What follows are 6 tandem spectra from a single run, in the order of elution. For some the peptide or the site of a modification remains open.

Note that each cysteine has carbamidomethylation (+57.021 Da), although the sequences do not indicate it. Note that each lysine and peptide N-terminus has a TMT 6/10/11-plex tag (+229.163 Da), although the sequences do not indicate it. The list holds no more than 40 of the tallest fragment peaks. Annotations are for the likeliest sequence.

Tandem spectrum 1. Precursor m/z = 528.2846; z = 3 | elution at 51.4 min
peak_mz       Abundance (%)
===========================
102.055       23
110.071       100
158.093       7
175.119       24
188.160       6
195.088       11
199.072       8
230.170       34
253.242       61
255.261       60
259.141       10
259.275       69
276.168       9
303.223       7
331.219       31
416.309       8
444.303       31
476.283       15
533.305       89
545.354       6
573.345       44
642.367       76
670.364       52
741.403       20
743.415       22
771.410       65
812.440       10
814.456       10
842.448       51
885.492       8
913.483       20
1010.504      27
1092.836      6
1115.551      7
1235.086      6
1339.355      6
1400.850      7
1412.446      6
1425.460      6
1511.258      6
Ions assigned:
175.119	y1
276.168	y2
476.283	y4
533.305	y5
670.364	y6
741.403	y7
812.440	y8
1010.504	y10
331.219	b1
444.303	b2
573.345	b3
642.367	b4
771.410	b5
842.448	b6
913.483	b7
158.093	y1-NH3
259.141	y2-NH3
303.223	a1
416.309	a2
545.354	a3
743.415	a5
814.456	a6
885.492	a7
195.088	internal-HG
199.072	internal-ES[Dehydrated]
102.055	Imm-E
110.071	Imm-H
230.170	whole tag
Best candidate: TIES[Dehydrated]EAAHGTVTR
Estimated probability: 0.85
Close rivals: none of these, probability 0.15

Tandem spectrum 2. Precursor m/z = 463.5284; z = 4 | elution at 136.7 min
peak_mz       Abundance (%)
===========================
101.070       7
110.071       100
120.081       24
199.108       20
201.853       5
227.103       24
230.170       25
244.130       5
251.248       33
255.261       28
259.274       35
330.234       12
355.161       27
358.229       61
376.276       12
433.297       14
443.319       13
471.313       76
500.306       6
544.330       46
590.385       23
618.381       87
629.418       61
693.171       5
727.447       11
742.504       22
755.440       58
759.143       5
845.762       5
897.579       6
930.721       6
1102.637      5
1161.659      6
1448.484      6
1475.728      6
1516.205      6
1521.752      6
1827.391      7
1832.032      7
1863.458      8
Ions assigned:
376.276	y1
433.297	y2
629.418	y4
742.504	y5
500.306	y7^2
358.229	b1
471.313	b2
618.381	b3
755.440	b4
330.234	a1
443.319	a2
590.385	a3
727.447	a4
199.108	internal-PE-CO
227.103	internal-PE
355.161	internal-PEQ
101.070	Imm-Q
110.071	Imm-H
120.081	Imm-F
230.170	whole tag
Best candidate: QLFHPEQLIT[Dehydrated]GK
Estimated probability: 0.90
Close rivals: none

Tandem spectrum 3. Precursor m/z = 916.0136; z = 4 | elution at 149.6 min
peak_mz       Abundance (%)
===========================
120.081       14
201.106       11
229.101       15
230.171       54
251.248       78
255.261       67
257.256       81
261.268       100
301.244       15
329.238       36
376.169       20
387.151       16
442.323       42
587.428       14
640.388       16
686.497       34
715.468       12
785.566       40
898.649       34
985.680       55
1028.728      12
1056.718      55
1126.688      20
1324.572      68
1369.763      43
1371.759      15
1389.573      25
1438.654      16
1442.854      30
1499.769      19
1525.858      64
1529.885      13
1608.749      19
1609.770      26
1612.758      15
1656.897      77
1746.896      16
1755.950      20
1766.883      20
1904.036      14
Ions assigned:
640.388	y3
1126.688	y5
1369.763	y7
1525.858	y9
1656.897	y10
1755.950	y11
587.428	b1
686.497	b2
785.566	b3
898.649	b4
985.680	b5
1056.718	b6
1442.854	b10
1529.885	b11
1028.728	a6
376.169	internal-PMF
387.151	internal-PSSD
120.081	Imm-F
230.171	whole tag
Best candidate: KVVISAPSSDSPMFVMGVNEEKYTK isolated at M+1
Estimated probability: 0.99
Close rivals: none
Protein: Glyceraldehyde-3-phosphate dehydrogenase (MGAL_10B004219, A0A8B6DZ81) | Organism: Mytilus galloprovincialis

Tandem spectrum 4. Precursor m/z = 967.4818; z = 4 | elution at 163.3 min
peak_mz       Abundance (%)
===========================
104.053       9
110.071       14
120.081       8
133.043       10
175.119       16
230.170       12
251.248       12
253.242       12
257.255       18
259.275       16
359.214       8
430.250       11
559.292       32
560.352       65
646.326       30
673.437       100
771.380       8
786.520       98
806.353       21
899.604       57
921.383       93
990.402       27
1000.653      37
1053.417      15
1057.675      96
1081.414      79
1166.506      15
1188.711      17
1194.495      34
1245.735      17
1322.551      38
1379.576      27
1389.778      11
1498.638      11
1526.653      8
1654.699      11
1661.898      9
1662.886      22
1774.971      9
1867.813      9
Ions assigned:
359.214	b1
430.250	b2
559.292	b3
646.326	b4
806.353	b5
921.383	b6
1081.414	b7
1194.495	b8
1322.551	b9
1379.576	b10
1526.653	b11
1654.699	b12
1053.417	a7
1166.506	a8
104.053	Imm-M
110.071	Imm-H
120.081	Imm-F
133.043	Imm-C(cam)
230.170	whole tag
Best candidate: EAESCDCLQGFQLTHSLGGGTGAGMGTLLISKI
Estimated probability: 0.90
Close rivals: none
Protein: Tubulin beta chain (MGAL_10B062754, A0A8B6FS13) | Organism: Mytilus galloprovincialis

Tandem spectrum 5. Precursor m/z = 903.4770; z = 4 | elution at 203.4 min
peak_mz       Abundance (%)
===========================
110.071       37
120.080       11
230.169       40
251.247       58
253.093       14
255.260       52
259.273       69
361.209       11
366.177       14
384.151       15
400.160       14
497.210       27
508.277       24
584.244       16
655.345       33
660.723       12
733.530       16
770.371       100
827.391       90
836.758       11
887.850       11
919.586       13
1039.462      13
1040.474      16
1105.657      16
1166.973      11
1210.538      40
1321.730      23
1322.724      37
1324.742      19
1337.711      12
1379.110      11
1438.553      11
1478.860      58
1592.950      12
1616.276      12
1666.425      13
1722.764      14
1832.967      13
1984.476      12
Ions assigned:
733.530	y2
919.586	y4
1105.657	y6
1478.860	y9
361.209	b1
508.277	b2
655.345	b3
770.371	b4
827.391	b5
366.177	internal-HDI
384.151	internal-N[Deamidated]GPN
400.160	internal-FHD
497.210	internal-PFHD
110.071	Imm-H
120.080	Imm-F
230.169	whole tag
Best candidate: MFFN[Deamidated]GPNGNIISPFHDIPLYADADKK isolated at M+1
Estimated probability: 0.80
Close rivals: none of these, probability 0.20

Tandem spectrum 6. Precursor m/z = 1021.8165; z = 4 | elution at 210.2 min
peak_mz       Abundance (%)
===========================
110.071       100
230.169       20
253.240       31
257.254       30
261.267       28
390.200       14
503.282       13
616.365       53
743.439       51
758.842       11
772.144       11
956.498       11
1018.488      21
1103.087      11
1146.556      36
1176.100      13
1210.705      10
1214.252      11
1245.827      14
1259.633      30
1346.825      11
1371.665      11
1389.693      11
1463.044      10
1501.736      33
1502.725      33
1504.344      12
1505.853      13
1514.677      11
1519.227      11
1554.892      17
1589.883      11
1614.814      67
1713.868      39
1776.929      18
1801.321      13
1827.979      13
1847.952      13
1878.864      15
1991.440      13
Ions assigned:
743.439	y7
1018.488	y9
1146.556	y10
1259.633	y11
1501.736	y13
1614.814	y14
1713.868	y15
390.200	b1
503.282	b2
616.365	b3
956.498	b6
1554.892	b9
110.071	Imm-H
230.169	whole tag
Best candidate: CIIPNELKQPGLIDAHLVLNQLQCN[Deamidated]GVLEGIR
Estimated probability: 0.90
Close rivals: none

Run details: The sample originates from Mytilus galloprovincialis. Experimental condition: run type: fraction series; material: gills; mixed conditions: control, solvent control (acetone) and TDCPP 10 µg/L at 7 and 28 days; extract: high pH reversed-phase peptide fraction; fraction: fraction 7. The proteins underwent trypsin digestion. Spectrometer: LTQ Orbitrap Elite.